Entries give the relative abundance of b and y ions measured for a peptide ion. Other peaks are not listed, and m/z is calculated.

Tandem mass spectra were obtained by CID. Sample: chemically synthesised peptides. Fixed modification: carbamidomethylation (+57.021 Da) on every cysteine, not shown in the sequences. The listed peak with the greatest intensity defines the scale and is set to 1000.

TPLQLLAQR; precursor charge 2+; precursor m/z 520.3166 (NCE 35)
175.12[90] (y1+)
199.11[80] (b2+)
244.15[10] (y4++)
303.18[140] (y2+)
312.19[170] (b3+)
364.72[30] (y6++)
374.21[630] (y3+)
421.27[210] (y7++)
440.25[270] (b4+)
469.79[780] (y8++)
487.30[770] (y4+)
553.33[180] (b5+)
600.38[1000] (y5+)
666.42[190] (b6+)
728.44[650] (y6+)
737.46[60] (b7+)
841.53[350] (y7+)
865.51[50] (b8+)
938.58[20] (y8+)

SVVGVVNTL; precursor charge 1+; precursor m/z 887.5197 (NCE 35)
343.20[60] (b4+)
347.19[30] (y3+)
442.27[370] (b5+)
446.26[100] (y4+)
541.33[530] (b6+)
545.33[30] (y5+)
602.35[220] (y6+)
655.38[310] (b7+)
701.42[760] (y7+)
756.43[1000] (b8+)

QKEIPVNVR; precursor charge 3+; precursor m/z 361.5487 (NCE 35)
129.08[10] (b2++)
175.12[70] (y1+)
194.62[30] (y3++)
250.15[20] (b4++)
274.19[100] (y2+)
292.68[830] (y5++)
298.67[180] (b5++)
348.21[390] (b6++)
386.20[20] (b3+)
388.23[1000] (y3+)
405.23[50] (b7++)
454.76[30] (b8++)
477.79[20] (y8++)
487.30[200] (y4+)
499.29[150] (b4+)
584.35[130] (y5+)

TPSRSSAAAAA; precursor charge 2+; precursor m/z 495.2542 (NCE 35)
161.09[50] (y2+)
232.13[20] (y3+)
303.17[20] (y4+)
379.69[30] (b8++)
415.21[340] (b9++)
442.24[720] (b4+)
444.73[10] (y10++)
450.73[1000] (b10++)
616.30[10] (b6+)
687.34[30] (b7+)
758.38[90] (b8+)
829.42[190] (b9+)